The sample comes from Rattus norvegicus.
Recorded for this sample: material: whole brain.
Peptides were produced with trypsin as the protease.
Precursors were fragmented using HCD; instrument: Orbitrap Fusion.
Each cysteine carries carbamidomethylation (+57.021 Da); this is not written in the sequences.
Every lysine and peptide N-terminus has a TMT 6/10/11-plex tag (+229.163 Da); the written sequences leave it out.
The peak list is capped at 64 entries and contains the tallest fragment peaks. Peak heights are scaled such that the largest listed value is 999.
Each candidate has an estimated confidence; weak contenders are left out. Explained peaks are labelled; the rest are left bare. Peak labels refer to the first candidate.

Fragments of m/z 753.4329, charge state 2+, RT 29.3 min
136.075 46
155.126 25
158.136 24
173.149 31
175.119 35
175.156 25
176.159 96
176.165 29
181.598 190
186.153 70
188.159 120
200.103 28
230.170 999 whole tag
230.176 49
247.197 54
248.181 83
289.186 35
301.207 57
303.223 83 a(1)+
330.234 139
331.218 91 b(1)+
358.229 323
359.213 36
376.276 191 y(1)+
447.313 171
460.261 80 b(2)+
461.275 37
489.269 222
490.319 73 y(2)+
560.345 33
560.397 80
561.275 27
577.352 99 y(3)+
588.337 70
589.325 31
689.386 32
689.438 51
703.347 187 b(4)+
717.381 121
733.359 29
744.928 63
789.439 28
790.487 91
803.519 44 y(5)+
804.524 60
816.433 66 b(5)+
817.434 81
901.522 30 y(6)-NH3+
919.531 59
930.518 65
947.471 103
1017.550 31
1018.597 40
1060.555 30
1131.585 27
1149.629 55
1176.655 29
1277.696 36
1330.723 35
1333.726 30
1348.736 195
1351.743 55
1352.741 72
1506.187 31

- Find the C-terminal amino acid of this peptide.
  Lysine [K].

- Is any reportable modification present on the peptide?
  No, none to report.

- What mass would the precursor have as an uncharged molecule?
  It is 1504.851 Da, since (m/z − 1.00728) × 2 gives that value.

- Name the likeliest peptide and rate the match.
  TEQDLLSNK 99%

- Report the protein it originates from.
  N-lysine methyltransferase SETD6 (Setd6, D3ZSK5), residues 434 to 442.

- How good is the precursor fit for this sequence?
  The m/z calculates to 753.4324, so the error is +0.7 ppm.

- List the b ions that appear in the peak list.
  b1, b2, b4 and b5.